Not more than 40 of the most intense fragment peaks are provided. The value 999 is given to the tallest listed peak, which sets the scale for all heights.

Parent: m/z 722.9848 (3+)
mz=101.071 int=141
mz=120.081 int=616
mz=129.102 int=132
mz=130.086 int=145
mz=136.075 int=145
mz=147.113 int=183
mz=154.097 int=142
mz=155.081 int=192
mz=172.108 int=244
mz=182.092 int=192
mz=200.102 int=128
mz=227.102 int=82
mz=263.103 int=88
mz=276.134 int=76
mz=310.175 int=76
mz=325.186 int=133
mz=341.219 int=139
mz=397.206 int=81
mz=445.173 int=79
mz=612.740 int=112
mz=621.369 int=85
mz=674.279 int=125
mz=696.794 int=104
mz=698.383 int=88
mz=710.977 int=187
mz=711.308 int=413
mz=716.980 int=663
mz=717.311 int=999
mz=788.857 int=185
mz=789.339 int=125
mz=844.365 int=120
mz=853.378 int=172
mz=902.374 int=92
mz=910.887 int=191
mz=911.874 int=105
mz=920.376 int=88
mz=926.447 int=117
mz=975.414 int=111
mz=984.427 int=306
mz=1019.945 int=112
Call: QAFDEAIAELDTLGEESYK plus a calcium ion in place of two protons (+37.947 Da), site not determined (confidence 0.90)
Taxon: Marchantia polymorpha
Peaks accounted for:
101.071 a1+
120.081 imm(F)
129.102 y1-H2O+
130.086 y1-NH3+
136.075 imm(Y)
147.113 y1+
172.108 a2+
182.092 b2-H2O+
200.102 b2+
263.103 FD internal
310.175 y2+
397.206 y3+
445.173 b4-NH3+
696.794 y12++
716.980 prec-H2O+++
717.311 prec-NH3+++
788.857 y14++
844.365 y15-H2O++
853.378 y15++
902.374 y16-NH3++
910.887 y16++
926.447 y8+
975.414 y17-H2O++
984.427 y17++
1019.945 y18++

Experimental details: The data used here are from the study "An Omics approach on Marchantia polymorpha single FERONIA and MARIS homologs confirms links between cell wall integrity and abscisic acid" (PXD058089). The sample was sourced from Marchantia polymorpha. The sample: run type: fraction series; material: thallus with rhizoids; pooled conditions: Tak-1, Tak-2, Mpfer-1, Mpmri-1; extract: strong cation exchange fractionation; fraction: SCX fraction 5. The peptides result from digestion with trypsin. Data were collected with HCD fragmentation on Q Exactive Plus.